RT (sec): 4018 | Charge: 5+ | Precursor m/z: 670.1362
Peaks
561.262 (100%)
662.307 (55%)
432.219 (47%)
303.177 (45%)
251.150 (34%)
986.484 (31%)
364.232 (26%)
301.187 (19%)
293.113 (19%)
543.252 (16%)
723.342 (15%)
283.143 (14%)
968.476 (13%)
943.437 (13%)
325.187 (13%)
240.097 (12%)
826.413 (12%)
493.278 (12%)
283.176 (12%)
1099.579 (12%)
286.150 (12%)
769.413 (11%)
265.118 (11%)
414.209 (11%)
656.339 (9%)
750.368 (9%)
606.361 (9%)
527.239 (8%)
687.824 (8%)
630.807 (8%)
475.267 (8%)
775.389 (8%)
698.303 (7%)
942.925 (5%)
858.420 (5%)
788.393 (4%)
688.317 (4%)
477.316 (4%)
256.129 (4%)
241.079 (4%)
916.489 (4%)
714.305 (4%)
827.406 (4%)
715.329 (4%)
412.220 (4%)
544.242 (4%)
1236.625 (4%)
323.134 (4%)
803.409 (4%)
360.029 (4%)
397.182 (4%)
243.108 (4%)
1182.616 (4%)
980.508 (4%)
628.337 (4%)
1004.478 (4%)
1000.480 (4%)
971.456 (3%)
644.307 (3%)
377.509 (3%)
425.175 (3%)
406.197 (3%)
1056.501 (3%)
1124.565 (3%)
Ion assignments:
* 303.18 = y(2)
* 432.22 = y(3)
* 561.26 = y(4)
* 662.31 = y(5)
* 775.39 = y(6)
* 986.48 = y(8)
* 1099.58 = y(9)
* 1236.63 = y(10)
* 1004.48 = b(8)
* 630.81 = b(10)^2+
* 687.82 = b(11)^2+
* 723.34 = b(12)^2+
* 942.93 = b(15)^2+
* 286.15 = y(2)-NH3
* 414.21 = y(3)-H2O
* 543.25 = y(4)-H2O
* 544.24 = y(4)-NH3
* 644.31 = y(5)-H2O
* 968.48 = y(8)-H2O
* 858.42 = b(7)-NH3
* 243.11 = int QN
* 251.15 = int LH
* 265.12 = int YE-CO
* 293.11 = int YE
* 325.19 = int LPN
* 364.23 = int ILH
* 406.20 = int YEI
* 477.32 = int ILHL
* 493.28 = int EILH
Suggested sequence: [Carbamidomethyl]-ADNKFNKEQQNAFYEILHLPNLTEEQR
How sure: doubtful, 35%
Close rivals: ADNK[Carbamidomethyl]FNKEQQNAFYEILHLPNLTEEQR [doubtful, 10%]; ADNKFNK[Carbamidomethyl]EQQNAFYEILHLPNLTEEQR [doubtful, 10%]

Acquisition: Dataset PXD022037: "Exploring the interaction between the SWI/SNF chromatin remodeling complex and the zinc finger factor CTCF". The material is from Homo sapiens. Recorded for this sample: strain: WiT49; material: cell lysate immunoprecipitate; genotype: CTCF overexpression; treatment: anti-CTCF immunoprecipitation; lysate pretreatment: none. enzyme=trypsin. Instrument: Q Exactive HF, HCD.